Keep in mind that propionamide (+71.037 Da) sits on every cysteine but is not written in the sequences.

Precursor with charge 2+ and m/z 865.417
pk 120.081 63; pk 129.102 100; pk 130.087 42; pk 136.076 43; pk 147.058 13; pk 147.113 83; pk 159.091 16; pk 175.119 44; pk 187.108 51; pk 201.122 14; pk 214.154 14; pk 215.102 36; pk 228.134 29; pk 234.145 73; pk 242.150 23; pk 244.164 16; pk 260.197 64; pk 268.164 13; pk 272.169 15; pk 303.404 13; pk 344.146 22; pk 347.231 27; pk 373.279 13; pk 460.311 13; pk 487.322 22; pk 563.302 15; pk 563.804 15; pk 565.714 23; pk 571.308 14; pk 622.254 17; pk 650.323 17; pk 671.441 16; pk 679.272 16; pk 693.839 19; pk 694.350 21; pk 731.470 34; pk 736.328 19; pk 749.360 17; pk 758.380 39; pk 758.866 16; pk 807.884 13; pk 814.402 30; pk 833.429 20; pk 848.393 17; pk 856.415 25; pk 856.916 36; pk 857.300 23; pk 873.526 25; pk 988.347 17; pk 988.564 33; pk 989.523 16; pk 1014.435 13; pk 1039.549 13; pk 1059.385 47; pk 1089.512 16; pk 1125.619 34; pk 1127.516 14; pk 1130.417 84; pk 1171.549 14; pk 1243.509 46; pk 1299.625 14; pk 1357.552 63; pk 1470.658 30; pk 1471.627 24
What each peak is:
147.113  y1+
260.197  y2+
373.279  y3+
487.322  y4+
671.441  y6+
873.526  y8+
988.564  y9+
1125.619  y10+
563.302  y10++
650.323  y11++
693.839  y12++
758.380  y13++
215.102  b2+
344.146  b3+
857.300  b7+
988.347  b8+
1059.385  b9+
1130.417  b10+
565.714  b10++
1243.509  b11+
622.254  b11++
1357.552  b12+
679.272  b12++
1470.658  b13+
129.102  y1-H2O+
130.087  y1-NH3+
749.360  y13-H2O++
187.108  a2+
856.415  precursor-H2O++
856.916  precursor-NH3++
228.134  LN internal
563.804  y10++ M+1
Peptide: DVESCHDMAALNILK (confidence 99%)
Elemental formula: C72H120N20O25S2
Matched intensity: 61%
Protein: Double-stranded RNA-binding protein Staufen homolog 1 (STAU1, O95793)
Location: 537-551
Taxon: Homo sapiens
Order taken from the database: D1-V2

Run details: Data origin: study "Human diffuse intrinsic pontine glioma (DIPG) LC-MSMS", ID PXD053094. Taxon: Homo sapiens. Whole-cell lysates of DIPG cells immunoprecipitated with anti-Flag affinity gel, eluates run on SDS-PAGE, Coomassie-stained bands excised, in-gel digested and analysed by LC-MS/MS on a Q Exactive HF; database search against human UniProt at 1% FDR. The sample: material: anti-Flag immunoprecipitate from whole-cell lysate; extract: Flag affinity pull-down, SDS-PAGE gel bands. enzyme=trypsin. How were the spectra acquired? On Q Exactive HF, using HCD.